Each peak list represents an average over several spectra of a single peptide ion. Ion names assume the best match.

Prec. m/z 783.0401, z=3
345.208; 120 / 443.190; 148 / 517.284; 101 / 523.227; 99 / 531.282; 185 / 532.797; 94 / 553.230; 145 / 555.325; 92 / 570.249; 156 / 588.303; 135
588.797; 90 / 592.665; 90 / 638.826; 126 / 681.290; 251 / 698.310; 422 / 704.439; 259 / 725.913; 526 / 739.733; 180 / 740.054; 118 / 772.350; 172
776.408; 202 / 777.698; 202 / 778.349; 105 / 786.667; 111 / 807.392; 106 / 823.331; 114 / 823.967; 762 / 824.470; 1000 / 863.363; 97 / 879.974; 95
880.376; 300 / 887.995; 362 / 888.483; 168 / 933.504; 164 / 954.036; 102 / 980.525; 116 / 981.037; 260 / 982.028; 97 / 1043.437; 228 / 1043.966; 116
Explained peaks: 345.208: y3, 531.282: b9²⁺, 588.303: b10²⁺, 588.797: b10²⁺ M+1, 704.439: b6, 880.376: y7, 933.504: b8, 1043.437: y8
Possible identities:
- ILNHLINN[+0.9840]QNEYC[+57.0215]M[+15.9949]EVTPK - low
- ILNHLIN[+0.9840]NQNEYC[+57.0215]M[+15.9949]EVTPK - very low
The fragments leave the site open.

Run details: The sample is from Zea mays. Fragmentation was done with CID.